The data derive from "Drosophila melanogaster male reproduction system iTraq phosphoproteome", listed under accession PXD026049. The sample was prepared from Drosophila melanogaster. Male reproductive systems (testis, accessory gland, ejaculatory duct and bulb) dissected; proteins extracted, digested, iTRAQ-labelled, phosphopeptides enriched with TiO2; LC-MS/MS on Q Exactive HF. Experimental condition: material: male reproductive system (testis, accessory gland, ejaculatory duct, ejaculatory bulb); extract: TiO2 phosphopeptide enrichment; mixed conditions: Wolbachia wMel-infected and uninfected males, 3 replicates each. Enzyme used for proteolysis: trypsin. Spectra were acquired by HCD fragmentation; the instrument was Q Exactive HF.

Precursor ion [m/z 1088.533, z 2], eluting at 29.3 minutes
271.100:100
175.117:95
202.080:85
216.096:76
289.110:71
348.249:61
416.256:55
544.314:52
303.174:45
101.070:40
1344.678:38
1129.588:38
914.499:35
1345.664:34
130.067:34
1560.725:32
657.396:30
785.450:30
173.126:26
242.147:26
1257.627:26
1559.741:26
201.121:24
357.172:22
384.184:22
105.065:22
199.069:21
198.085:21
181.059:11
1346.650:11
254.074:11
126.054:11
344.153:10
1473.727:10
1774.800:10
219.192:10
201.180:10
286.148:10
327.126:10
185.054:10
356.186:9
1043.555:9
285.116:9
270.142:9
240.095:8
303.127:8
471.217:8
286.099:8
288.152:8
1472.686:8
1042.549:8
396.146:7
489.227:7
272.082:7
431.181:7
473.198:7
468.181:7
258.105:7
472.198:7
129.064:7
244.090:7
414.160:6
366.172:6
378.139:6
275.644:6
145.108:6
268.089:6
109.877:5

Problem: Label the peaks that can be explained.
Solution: y1 +R 175.12 | y2 +Q 303.17 | y3 +L 416.26 | y4 +Q 544.31 | y5 +L 657.40 | y6 +Q 785.45 | y7 +E 914.50 | y8 +Q 1042.55 | y9 +S 1129.59 | y10 +Q 1257.63 | y11 +S 1344.68 | y13 +SQ 1559.74 | b2 +SN 202.08 | b3 +S 289.11 | b5 +LS 489.23 | y2-NH3 286.15 | b2-NH3 185.05 | b3-H2O 271.10 | b3-NH3 272.08 | b4-H2O 384.18 | b5-H2O 471.22 | b5-NH3 472.20 | SL-CO internal 173.13 | SQ-H2O internal 198.09 | SL internal 201.12 | SQ internal 216.10 | QE-H2O internal 240.10 | QL internal 242.15 | QE internal 258.11 | SLS-H2O internal 270.14 | SQS-H2O internal 285.12 | SLS internal 288.15 | SQS internal 303.13 | QSQ internal 344.15 | SQSQ internal 431.18 | imm(Q) 101.07 | y8 iso1 1043.56

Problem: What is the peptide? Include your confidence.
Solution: SNSLSQSQSQSQEQLQLQR
How sure: high, 99%

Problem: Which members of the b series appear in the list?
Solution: b2, b3 and b5.